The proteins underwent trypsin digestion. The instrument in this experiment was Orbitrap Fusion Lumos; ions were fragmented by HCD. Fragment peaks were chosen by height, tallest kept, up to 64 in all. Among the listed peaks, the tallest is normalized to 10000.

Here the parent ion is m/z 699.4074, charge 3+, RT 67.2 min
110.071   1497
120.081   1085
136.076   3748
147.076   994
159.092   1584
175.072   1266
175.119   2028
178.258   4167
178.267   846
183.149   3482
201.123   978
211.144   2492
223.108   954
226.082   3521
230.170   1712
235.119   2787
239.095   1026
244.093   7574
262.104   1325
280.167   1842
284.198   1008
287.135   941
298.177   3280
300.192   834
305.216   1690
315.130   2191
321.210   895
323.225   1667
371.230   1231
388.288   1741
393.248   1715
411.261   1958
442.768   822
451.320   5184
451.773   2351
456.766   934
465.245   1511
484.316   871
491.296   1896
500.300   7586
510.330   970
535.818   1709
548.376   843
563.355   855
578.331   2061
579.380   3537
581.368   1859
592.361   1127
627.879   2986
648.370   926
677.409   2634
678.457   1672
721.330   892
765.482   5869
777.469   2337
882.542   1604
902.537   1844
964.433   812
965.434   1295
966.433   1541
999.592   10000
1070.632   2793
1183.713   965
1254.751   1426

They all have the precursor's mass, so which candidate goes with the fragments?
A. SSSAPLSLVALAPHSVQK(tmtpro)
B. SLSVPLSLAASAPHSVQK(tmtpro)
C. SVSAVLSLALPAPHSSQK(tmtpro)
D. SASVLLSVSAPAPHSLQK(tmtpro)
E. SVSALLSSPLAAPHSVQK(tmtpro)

A. b and y ions that find a matching peak: 18 for A, 11 for B, 3 for C, 2 for D and 12 for E.

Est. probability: 99%
Matched peaks: y1 at 451.32; y2 at 579.38; y4 at 765.48; y5 at 902.54; y5^2 at 451.77; y6 at 999.59; y6^2 at 500.30; y7 at 1070.63; y7^2 at 535.82; y8 at 1183.71; y8^2 at 592.36; y9 at 1254.75; y9^2 at 627.88; y10^2 at 677.41; y12^2 at 777.47; y14^2 at 882.54; b2 at 175.07; b3 at 262.10; y5-18^2 at 442.77; y6-18^2 at 491.30; b3-18 at 244.09; b4-18 at 315.13; a2 at 147.08; internal PL-28 at 183.15; internal LS at 201.12; internal PL at 211.14; internal PH at 235.12; internal PLS-18 at 280.17; internal LVA at 284.20; internal PLS at 298.18; internal SLV at 300.19; internal SLVA at 371.23; internal PLSL at 411.26; internal PLSLV at 510.33; internal PLSLVA at 581.37; imm(H) at 110.07; tag ion at 305.22